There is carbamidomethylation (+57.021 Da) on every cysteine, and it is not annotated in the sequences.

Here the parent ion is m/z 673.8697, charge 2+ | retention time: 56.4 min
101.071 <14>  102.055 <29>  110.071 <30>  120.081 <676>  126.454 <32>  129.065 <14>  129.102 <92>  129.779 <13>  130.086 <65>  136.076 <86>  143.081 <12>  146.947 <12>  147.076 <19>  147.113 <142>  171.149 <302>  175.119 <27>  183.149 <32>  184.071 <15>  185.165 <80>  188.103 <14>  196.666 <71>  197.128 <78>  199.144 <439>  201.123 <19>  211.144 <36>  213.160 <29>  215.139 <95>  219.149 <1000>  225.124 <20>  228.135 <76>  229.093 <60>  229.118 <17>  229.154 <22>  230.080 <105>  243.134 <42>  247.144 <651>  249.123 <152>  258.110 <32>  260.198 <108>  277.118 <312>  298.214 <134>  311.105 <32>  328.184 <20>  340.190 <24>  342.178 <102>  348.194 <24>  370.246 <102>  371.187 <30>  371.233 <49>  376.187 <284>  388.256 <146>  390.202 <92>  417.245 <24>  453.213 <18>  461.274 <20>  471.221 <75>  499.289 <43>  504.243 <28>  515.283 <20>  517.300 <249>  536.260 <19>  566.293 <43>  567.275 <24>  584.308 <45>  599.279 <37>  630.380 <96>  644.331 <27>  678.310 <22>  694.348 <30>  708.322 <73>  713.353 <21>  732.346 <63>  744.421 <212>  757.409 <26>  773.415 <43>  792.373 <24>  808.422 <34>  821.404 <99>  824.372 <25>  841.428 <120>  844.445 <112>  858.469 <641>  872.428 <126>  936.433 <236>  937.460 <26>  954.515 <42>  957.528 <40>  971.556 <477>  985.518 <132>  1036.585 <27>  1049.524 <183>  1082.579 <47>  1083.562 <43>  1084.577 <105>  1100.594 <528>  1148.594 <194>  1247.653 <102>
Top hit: VFEINNIEQIK
Confidence: confident, 99%
Other possibilities: -
Molecular formula: C61H99N15O19
Calculated mass: 1345.7242 Da
Error: +0.5 ppm
Bond coverage: 10 of 10
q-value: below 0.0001
Organism: Sordaria macrospora
Observed mass: 1345.725 Da
Ions assigned: {"imm Q": 101.071, "imm E": 102.055, "imm F": 120.081, "y1-H2O": 129.102, "y1-NH3": 130.086, "y1": 147.113, "internal EI-CO": 215.139, "a2": 219.149, "internal EI-H2O": 225.124, "internal IN": 228.135, "internal NN": 229.093, "internal EI": 243.134, "b2": 247.144, "internal FE-CO": 249.123, "internal EQ": 258.110, "y2": 260.198, "internal FE": 277.118, "internal INN": 342.178, "a3": 348.194, "y3-H2O": 370.246, "y3-NH3": 371.233, "b3": 376.187, "y3": 388.256, "internal FEI": 390.202, "internal EINN": 471.221, "y4-H2O": 499.289, "internal FEIN": 504.243, "y4": 517.300, "y5": 630.380, "y6": 744.421, "y7-NH3": 841.428, "y7": 858.469, "y8-NH3": 954.515, "y8": 971.556, "y9-H2O": 1082.579, "y9-NH3": 1083.562, "y9": 1100.594, "y10": 1247.653}

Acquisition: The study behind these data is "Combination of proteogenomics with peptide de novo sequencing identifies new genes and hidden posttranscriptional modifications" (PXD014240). The analysed material came from Sordaria macrospora. Conditions of this sample: strain: R19027 (wild type); genotype: wild type; genome: PRJNA391581; material: mycelium; time: 7 days; medium: BMM liquid medium; method: trypsin digestion, pH 8. Cleavage enzyme: trypsin.